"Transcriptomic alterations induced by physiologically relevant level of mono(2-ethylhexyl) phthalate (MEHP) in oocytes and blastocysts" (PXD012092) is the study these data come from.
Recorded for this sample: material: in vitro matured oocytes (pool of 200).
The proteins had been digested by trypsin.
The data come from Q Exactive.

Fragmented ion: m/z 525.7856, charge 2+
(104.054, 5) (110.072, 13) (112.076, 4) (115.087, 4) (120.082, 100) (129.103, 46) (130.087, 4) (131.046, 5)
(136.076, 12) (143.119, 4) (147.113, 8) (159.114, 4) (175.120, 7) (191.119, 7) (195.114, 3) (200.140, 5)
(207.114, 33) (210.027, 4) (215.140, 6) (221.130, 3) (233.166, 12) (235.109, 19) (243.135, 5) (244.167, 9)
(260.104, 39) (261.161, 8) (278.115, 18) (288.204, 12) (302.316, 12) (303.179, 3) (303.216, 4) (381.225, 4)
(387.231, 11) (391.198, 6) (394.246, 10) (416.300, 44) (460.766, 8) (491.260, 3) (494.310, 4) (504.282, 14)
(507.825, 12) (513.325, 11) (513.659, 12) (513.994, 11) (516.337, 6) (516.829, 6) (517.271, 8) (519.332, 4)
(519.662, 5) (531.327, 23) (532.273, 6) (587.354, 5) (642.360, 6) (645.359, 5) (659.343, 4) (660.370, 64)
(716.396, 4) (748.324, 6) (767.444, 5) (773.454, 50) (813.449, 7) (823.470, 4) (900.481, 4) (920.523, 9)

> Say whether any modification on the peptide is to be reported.
No.

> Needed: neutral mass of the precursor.
1049.557 Da; that is (m/z − 1.00728) times 2.

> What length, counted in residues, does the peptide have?
Number of residues: 8.

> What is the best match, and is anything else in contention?
YNLEKDLR (95%)

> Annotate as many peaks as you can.
- 136.076: Y immonium
- 175.120: y1
- 260.104: b2-H2O
- 278.115: b2
- 288.204: y2
- 387.231: y6^2
- 391.198: b3
- 517.271: prec-NH3^2
- 531.327: y4
- 642.360: y5-H2O
- 660.370: y5
- 773.454: y6

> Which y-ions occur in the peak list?
y1, y2, y4, y5 and y6.

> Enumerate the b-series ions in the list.
b2 and b3.